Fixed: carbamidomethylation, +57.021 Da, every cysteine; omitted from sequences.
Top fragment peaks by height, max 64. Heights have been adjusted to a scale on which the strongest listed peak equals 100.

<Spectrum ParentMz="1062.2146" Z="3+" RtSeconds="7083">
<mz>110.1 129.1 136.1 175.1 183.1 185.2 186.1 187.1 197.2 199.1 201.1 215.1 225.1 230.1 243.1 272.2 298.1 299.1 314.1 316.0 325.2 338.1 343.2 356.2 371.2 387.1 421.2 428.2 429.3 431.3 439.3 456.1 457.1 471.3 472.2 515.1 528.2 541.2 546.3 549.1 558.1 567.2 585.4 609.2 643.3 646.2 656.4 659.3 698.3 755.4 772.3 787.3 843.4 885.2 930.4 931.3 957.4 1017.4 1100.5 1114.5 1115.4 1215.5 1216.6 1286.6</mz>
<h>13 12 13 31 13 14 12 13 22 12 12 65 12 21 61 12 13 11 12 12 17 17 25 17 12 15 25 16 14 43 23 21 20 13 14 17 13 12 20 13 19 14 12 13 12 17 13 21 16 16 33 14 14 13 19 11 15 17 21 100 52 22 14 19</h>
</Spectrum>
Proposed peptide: ELLTQMGQLYGHVADELATPSSAILDIE[+14.0157]R
Posterior probability: 85%
Other candidates: anything else, probability 15%
Formula: C139H226N36O47S; Bonds covered: 13 of 28; Neutral mass: 3183.622 Da; Order not shown by the fragments: E1-L2, T4-L17, I27-E28
Peak annotations: {"110.1": "H immonium", "136.1": "Y immonium", "175.1": "y1", "215.1": "a2", "225.1": "b2-H2O", "243.1": "b2", "338.1": "b3-H2O", "356.2": "b3", "431.3": "y3", "528.2": "y4-H2O", "546.3": "y4", "567.2": "b5-H2O", "659.3": "y5", "698.3": "b6-H2O", "755.4": "y6-NH3 or b7-H2O", "772.3": "y6", "843.4": "y7", "930.4": "y8", "931.3": "y8 isotope", "1017.4": "y9", "1114.5": "y10", "1115.4": "y10 isotope", "1215.5": "y11", "1216.6": "y11 isotope", "1286.6": "y12"}

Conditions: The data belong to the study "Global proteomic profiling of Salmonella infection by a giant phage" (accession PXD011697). The sample comes from Salmonella phage SPN3US. Experimental condition: material: cells; medium: M9CA medium with glucose. For digestion, trypsin was used. Data were collected on Orbitrap Fusion Lumos. The fragment scans are low resolution (about ±0.5 m/z).